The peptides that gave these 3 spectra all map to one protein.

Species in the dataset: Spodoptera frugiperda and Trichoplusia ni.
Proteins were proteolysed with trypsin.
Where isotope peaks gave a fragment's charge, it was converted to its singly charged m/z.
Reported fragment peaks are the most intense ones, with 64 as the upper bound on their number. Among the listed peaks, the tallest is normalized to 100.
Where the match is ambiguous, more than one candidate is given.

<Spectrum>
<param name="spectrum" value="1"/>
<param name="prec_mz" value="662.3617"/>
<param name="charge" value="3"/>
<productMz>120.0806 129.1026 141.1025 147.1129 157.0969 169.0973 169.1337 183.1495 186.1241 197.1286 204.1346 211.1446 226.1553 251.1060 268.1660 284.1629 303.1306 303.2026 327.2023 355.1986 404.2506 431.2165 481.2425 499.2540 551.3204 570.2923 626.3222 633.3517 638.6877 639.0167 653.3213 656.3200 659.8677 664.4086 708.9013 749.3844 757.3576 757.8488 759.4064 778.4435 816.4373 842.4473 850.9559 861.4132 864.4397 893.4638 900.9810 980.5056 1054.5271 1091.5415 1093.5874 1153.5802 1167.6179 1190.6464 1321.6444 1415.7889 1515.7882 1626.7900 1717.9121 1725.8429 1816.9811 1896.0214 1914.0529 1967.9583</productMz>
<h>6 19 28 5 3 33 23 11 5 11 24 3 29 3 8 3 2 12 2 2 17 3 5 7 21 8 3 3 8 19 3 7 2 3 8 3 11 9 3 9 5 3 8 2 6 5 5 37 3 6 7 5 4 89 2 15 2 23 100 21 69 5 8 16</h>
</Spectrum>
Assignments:
120.08  immonium F
129.10  y(1)-H2O
141.10  a(2)
147.11  y(1)
157.10  int VG
169.10  b(2)
169.13  int PV-CO
183.15  int PI-CO
186.12  y(2)-H2O
197.13  int PV
204.13  y(2)
211.14  int PI
226.16  int PK
268.17  b(3)
284.16  int PVS
303.13  int SNT
303.20  y(3)
327.20  a(4)
355.20  b(4)
404.25  y(4)
499.25  int PVSNT
551.32  y(5)
570.29  b(6)
638.69  y(18)+++
639.02  y(18)+++ M+1
659.87  y(12)++
664.41  y(6)
778.44  y(7)
850.96  y(16)-NH3++
893.46  y(8)
980.51  y(9)
1093.59  y(10)
1190.65  y(11)
1415.79  y(13)
1717.91  y(16)
1816.98  y(17)
1896.02  y(18)-H2O
1914.05  y(18)
Best hit: APVSNTPKPISDNIFTVGK, near certain

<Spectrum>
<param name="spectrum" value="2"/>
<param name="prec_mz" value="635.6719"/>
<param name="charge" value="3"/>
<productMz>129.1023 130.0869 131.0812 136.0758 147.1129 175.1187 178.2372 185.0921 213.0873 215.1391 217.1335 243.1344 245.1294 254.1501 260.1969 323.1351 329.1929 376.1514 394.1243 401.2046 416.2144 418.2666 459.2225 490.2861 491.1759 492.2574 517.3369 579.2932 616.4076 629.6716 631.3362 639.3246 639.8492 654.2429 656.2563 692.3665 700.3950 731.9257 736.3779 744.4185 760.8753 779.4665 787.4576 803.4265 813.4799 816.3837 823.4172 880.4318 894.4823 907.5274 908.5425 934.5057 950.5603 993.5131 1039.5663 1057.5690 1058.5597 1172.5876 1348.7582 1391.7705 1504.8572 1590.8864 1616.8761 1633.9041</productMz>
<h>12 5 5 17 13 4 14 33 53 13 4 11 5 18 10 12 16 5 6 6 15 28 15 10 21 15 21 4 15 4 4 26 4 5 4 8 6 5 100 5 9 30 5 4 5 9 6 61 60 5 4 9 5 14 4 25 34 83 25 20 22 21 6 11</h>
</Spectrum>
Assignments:
136.08  immonium Y
175.12  y(1)
323.14  b(3)-NH3
329.19  y(3)
492.26  y(4)
629.67  precursor-H2O+++
639.32  y(5)
736.38  y(6)
823.42  y(7)
880.43  y(8)
894.48  b(8)-H2O
993.51  y(9)
Best hit: QPNFKPSLLGSPFYPGR, near certain

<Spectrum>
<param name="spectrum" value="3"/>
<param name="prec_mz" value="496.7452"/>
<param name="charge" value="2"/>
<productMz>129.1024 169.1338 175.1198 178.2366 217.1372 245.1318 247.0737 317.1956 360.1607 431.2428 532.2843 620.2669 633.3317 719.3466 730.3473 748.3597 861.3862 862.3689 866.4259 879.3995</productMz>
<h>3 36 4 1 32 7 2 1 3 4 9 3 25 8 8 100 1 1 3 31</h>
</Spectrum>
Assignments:
175.12  y(1)
217.14  a(2)
245.13  b(2)
247.07  int MD
317.20  y(3)
360.16  b(3)
532.28  y(5)
633.33  y(6)
730.35  y(7)-H2O
748.36  y(7)
861.39  y(8)-H2O
862.37  y(8)-NH3
879.40  y(8)
Best hit: LMDTTNAAR, near certain

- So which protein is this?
  Nuclear pore complex protein Nup153 (LOC113506133, A0A7E5WVF1, Trichoplusia ni).

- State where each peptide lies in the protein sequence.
  QPNFKPSLLGSPFYPGR (204-220), LMDTTNAAR (327-335), APVSNTPKPISDNIFTVGK (418-436).

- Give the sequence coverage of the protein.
  Out of 1366 residues, 45; that is 3%.